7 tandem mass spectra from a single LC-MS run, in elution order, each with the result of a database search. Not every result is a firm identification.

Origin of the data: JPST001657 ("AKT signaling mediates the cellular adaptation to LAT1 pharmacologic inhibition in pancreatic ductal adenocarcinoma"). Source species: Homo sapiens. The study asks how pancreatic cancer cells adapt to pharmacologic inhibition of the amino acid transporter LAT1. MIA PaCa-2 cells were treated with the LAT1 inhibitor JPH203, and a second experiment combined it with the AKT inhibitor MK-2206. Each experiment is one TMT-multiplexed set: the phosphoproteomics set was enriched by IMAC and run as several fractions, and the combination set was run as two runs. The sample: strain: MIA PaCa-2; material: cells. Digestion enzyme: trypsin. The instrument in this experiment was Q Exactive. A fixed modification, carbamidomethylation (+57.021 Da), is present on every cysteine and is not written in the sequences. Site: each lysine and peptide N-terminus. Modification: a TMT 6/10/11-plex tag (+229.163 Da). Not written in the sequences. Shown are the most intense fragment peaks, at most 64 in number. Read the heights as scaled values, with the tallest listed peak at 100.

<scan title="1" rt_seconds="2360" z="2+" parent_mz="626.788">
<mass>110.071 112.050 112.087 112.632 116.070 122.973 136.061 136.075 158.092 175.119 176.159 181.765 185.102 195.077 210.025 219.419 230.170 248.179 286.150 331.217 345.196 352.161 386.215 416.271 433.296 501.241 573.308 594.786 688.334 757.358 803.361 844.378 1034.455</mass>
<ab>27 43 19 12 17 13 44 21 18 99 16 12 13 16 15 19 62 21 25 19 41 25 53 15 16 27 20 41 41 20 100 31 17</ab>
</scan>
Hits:
  DVEDDM[+15.9949]QR | likely, 80%
Identified fragments:
  112.087 immonium R-NH3
  158.092 y1-NH3
  175.119 y1
  230.170 intact tag
  286.150 y2-NH3
  345.196 b1
  386.215 y3-CH4SO
  416.271 a2
  501.241 y4-CH4SO
  573.308 b3
  594.786 precursor-CH4SO++
  688.334 b4
  803.361 b5
  844.378 y7-CH4SO

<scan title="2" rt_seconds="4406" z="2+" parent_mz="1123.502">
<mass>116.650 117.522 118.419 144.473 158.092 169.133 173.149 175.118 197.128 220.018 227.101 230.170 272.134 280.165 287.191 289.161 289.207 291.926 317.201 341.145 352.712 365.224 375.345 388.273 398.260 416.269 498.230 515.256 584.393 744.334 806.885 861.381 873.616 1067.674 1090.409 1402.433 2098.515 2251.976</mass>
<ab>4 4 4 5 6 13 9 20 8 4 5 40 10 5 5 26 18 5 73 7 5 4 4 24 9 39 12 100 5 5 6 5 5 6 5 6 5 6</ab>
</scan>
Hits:
  SVPVTVDDDDDDNDPENR | very likely, 85%
Mods: only the fixed ones
Identified fragments:
  158.092 y1-NH3
  169.133 int. VP-CO
  175.118 y1
  197.128 int. VP
  227.101 int. PE
  230.170 intact tag
  272.134 y2-NH3
  289.161 y2
  289.207 a1
  317.201 b1
  341.145 int. PEN
  388.273 a2
  398.260 b2-H2O
  416.269 b2
  498.230 y4-NH3
  515.256 y4

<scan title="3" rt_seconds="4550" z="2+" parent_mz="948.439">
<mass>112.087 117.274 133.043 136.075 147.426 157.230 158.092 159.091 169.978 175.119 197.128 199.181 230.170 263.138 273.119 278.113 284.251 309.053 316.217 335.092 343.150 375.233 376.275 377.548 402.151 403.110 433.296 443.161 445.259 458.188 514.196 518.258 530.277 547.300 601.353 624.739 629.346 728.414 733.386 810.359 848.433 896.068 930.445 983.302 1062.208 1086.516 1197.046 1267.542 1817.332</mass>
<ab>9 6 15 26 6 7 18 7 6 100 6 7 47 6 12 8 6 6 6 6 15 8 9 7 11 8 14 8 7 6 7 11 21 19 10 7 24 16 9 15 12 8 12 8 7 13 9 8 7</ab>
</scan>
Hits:
  NEGVVGGEDYEEVDR | toss-up, 55%
Identified fragments:
  112.087 immonium R-NH3
  136.075 immonium Y
  158.092 y1-NH3
  175.119 y1
  230.170 intact tag
  273.119 y2-NH3
  316.217 a1
  445.259 a2
  518.258 y4
  530.277 b3
  601.353 a4
  629.346 b4
  728.414 b5
  810.359 y6
  1086.516 b9
  1267.542 y11

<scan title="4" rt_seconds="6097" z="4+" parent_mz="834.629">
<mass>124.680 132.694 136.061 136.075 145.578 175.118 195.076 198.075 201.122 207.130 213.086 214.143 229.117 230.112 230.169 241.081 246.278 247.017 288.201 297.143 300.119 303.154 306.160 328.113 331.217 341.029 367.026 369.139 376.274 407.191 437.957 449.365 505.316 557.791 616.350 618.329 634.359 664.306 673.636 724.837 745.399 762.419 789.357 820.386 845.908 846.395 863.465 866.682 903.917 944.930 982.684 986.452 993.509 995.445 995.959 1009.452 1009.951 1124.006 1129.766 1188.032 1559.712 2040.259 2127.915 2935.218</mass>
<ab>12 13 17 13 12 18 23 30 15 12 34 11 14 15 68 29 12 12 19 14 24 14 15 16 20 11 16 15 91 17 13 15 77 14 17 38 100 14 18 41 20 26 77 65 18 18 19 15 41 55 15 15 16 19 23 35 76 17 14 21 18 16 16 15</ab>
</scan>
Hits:
  TATDSDERIDDEIDT[+79.9663]EVEETQEEK | near certain, 99%
Mods: phosphorylation on T15
Identified fragments:
  201.122 int. ID-CO
  229.117 int. ID
  230.112 int. TQ
  230.169 intact tag
  331.217 b1
  376.274 y1
  505.316 y2
  616.350 y3-H2O
  618.329 b4
  634.359 y3
  724.837 b11++
  762.419 y4
  789.357 b12++
  820.386 b6
  845.908 b13++
  863.465 y5
  944.930 b15-H3PO4++
  1009.452 b16-H3PO4++
  1009.951 b16-H3PO4++ iso1
  1188.032 b19-H3PO4++

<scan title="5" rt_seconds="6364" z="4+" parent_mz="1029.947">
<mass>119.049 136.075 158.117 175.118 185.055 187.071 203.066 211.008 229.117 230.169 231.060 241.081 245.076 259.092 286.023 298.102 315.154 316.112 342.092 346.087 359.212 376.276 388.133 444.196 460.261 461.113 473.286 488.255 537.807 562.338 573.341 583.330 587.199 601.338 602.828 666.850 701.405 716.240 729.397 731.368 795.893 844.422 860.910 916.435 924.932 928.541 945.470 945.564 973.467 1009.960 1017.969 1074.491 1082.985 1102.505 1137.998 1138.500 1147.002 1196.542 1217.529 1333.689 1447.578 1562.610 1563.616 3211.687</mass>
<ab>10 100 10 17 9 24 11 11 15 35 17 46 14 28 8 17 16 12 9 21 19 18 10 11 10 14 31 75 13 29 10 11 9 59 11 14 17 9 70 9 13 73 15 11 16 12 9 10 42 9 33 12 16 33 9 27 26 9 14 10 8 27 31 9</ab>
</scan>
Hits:
  EEIQDEEDDDDYVEEGEEEEEEEEGGLRGEK | near certain, 99%
Mods: only the fixed ones
Identified fragments:
  136.075 immonium Y
  187.071 int. EG
  203.066 int. DD-CO
  229.117 int. VE
  230.169 intact tag
  231.060 int. DD
  241.081 int. EE-H2O
  245.076 int. DE
  259.092 int. EE
  298.102 int. EEG-H2O
  316.112 int. EEG
  346.087 int. DDD
  359.212 b1
  376.276 y1
  388.133 int. EEE
  460.261 a2
  461.113 int. DDDD
  473.286 y7++
  488.255 b2
  537.807 y8++
  562.338 y3
  573.341 a3
  583.330 b3-H2O
  601.338 b3
  666.850 y10++
  701.405 y4-NH3
  729.397 b4
  731.368 y11++
  795.893 y12++
  844.422 b5
  924.932 y14++
  928.541 y7-NH3
  945.470 a6
  945.564 y7
  973.467 b6
  1017.969 y16++
  1102.505 b7
  1137.998 y18-H2O++
  1138.500 y18-NH3++
  1147.002 y18++
  1196.542 y19++
  1217.529 b8
  1447.578 b10
  1562.610 b11
  1563.616 b11 iso1

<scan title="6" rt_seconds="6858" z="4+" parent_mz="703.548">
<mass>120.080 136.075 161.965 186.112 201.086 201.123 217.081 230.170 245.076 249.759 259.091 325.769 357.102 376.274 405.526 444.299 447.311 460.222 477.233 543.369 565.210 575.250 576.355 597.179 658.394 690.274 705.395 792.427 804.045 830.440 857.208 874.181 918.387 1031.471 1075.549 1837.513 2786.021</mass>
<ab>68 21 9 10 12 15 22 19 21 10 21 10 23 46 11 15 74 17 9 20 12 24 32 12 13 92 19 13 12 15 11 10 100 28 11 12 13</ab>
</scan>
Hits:
  DDDDIDLFGS[+79.9663]DDEEESEEAK | very likely, 95%
Mods: phosphorylation on S10
Identified fragments:
  120.080 immonium F
  201.086 int. EA
  217.081 int. ES
  230.170 intact tag
  245.076 int. DE
  259.091 int. EE
  376.274 y1
  447.311 y2
  460.222 b2
  575.250 b3
  576.355 y3
  690.274 b4
  705.395 y4
  792.427 y5
  918.387 b6
  1031.471 b7

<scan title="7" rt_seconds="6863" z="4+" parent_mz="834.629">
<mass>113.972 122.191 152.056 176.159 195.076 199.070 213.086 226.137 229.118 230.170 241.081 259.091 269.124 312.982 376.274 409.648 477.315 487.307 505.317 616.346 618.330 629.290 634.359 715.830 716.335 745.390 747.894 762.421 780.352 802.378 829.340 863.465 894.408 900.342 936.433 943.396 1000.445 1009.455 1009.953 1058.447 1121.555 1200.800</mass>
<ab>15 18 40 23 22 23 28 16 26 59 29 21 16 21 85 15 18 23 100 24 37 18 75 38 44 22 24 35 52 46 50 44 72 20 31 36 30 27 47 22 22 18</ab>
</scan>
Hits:
  TATDS[+79.9663]DERIDDEIDTEVEETQEEK | very likely, 85%
  TAT[+79.9663]DSDERIDDEIDTEVEETQEEK | long shot, 10%
  T[+79.9663]ATDSDERIDDEIDTEVEETQEEK | long shot, 5%
Mods: phosphorylation on S5
Identified fragments for the leading candidate:
  229.118 int. ID
  230.170 intact tag
  241.081 int. EE-H2O
  259.091 int. EE
  376.274 y1
  487.307 y2-H2O
  505.317 y2
  616.346 y3-H2O
  618.330 b4
  634.359 y3
  715.830 b11-H3PO4++
  716.335 b11-H3PO4++ iso1
  745.390 y4-NH3
  762.421 y4
  780.352 b12-H3PO4++
  802.378 b6-H3PO4
  829.340 b12++
  863.465 y5
  894.408 b14-H3PO4++
  900.342 b6
  943.396 b14++
  1009.455 b16-H3PO4++
  1009.953 b16-H3PO4++ iso1
  1058.447 b16++
  1121.555 y7